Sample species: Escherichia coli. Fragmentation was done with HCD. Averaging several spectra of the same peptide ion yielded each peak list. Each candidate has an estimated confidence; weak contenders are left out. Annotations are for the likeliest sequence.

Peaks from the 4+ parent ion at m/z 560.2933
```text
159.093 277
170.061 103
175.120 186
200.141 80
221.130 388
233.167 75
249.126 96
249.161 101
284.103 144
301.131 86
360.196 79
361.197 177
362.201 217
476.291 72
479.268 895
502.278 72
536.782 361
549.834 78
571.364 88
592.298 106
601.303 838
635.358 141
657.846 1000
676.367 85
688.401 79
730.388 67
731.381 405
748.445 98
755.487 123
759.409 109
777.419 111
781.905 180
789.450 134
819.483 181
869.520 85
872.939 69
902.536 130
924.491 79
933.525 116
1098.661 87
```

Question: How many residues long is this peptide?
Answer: Residue count: 19.

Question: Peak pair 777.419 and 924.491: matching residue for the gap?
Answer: That is a gap of 147.072, so it matches phenylalanine (F) (residue mass 147.068).

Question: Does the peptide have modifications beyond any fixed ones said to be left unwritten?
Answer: No modifications to list.

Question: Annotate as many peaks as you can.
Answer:
y1	175.120
y4	502.278
y6	730.388
y8(2+)	479.268
y9(2+)	536.782
y10(2+)	601.303
y11(2+)	657.846
y12(2+)	731.381
y13(2+)	781.905
b2	200.141
b4	476.291
b6	676.367
b7	777.419
b8	924.491
y10-18(2+)	592.298
y15-18(2+)	872.939
b7-18	759.409
internal TF-28	221.130
internal TF	249.126

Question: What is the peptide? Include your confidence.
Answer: AKYIAETFLEDAREVNNVR
Est. probability: 99%